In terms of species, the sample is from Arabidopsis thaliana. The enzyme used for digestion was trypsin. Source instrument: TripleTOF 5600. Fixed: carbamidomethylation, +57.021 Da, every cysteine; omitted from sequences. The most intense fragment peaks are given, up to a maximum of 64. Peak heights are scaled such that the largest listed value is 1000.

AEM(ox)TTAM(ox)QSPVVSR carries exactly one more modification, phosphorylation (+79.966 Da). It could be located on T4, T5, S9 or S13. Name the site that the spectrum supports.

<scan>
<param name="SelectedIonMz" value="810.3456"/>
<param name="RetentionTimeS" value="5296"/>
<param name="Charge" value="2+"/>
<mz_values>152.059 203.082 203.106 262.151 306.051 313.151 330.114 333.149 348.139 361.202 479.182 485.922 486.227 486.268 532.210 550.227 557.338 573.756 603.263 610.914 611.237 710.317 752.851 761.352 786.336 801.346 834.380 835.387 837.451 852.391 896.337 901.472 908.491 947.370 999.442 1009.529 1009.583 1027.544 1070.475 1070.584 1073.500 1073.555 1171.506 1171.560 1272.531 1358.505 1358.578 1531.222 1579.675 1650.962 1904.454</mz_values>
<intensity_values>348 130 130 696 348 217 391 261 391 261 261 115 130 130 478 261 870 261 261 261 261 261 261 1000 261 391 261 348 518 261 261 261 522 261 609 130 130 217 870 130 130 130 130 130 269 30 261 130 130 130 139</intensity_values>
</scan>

It is S9, and not T5, that fits b5 at 550.227, y8 at 999.442 and y9 at 1070.475. y2 at 262.151 and y5 at 557.338 can be matched with the modification on S9, but not with it on S13. b5 at 550.227, y8 at 999.442 and y9 at 1070.475 will fit S9 but will not fit T4. S9 carries the modification: AEM(ox)TTAM(ox)QS(ph)PVVSR.

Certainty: 0.99
Fragment annotation:
prec-H3PO4++	761.352
y5	557.338
y9	1070.475
y2	262.151
y8	999.442
b5-H2O	532.210
b3-H2O	330.114
prec-H2O++	801.346
y7-NH3	835.387
internal EM(ox)TT	479.182
b5	550.227
y12++	710.317
y7-H2O	834.380
y7	852.391
b8	896.337
y8-H3PO4	901.472
y10-H3PO4	1073.555
y10	1171.506